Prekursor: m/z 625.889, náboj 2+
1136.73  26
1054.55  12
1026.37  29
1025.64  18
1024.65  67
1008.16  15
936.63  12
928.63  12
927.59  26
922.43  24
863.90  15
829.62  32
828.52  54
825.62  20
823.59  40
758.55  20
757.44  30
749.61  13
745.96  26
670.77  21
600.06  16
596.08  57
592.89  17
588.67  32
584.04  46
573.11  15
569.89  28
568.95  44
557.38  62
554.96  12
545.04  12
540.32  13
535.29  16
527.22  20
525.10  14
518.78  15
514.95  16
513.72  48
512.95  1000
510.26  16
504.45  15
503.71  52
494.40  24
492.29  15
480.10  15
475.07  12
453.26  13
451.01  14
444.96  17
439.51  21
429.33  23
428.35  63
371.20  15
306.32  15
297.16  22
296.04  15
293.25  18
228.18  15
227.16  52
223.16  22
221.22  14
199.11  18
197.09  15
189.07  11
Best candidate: LLPVASIELPAK
Estimated confidence: 99%
Mods: none
Elemental formula: C59H103N13O16
Backbone bonds with an ion: 6 of 11
Neutral mass: 1249.763 Da
Assignments: b2 (227.16) | y3-H2O (297.16) | y4 (428.35) | y4 iso1 (429.33) | b5 (494.40) | y10++ (512.95) | y5 (557.38) | y7 (757.44) | b8 (823.59) | y8 (828.52) | y8 iso1 (829.62) | y9 (927.59) | y9 iso1 (928.63) | y10 (1024.65) | y10 iso1 (1025.64)

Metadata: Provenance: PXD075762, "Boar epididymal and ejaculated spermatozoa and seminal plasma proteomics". This sample is of Sus scrofa domesticus origin. The study characterises the proteomes of boar epididymal spermatozoa, ejaculated spermatozoa and seminal plasma to identify seminal plasma proteins bound to ejaculated sperm. Pooled samples from several boars were separated by SDS-PAGE into 20 gel bands each, and each band was analysed by nanoLC-MS/MS, in technical triplicate for the sperm samples. Sample conditions: strain: Pietrain; material: ejaculated spermatozoa; health: mature fertile; fraction: gel band 17; extract: SDS extraction, SDS-PAGE in-gel tryptic digest. Proteins were proteolysed with trypsin. Setup: LTQ Orbitrap Velos, CID. MS2 resolution: low (0.5 m/z tolerance).